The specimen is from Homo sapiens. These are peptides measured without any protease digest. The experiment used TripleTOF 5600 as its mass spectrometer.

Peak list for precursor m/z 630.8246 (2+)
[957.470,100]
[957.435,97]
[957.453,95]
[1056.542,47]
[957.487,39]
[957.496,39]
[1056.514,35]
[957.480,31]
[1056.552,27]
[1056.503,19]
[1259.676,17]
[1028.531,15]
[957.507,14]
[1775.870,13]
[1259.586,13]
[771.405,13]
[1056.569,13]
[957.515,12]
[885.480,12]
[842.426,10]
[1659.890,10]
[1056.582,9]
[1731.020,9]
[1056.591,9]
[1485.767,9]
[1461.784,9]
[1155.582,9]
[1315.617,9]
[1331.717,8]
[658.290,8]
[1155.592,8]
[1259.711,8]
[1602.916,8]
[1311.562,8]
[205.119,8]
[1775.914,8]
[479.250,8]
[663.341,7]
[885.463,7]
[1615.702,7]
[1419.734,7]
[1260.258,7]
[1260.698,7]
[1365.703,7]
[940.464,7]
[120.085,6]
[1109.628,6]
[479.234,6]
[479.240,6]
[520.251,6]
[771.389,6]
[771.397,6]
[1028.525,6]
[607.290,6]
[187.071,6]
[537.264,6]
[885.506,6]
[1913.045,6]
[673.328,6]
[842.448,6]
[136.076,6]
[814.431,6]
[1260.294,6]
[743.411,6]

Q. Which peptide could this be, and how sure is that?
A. GNLNRCIADVVS (prob. 0.99)

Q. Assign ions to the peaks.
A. y2 = 205.119 | b6 = 658.290 | b7 = 771.397 | b8 = 842.426 | b9 = 957.453 | b9++ = 479.234 | b10 = 1056.514 | b11 = 1155.592 | b9-NH3 = 940.464 | b10-NH3++ = 520.251 | a8 = 814.431 | a10 = 1028.525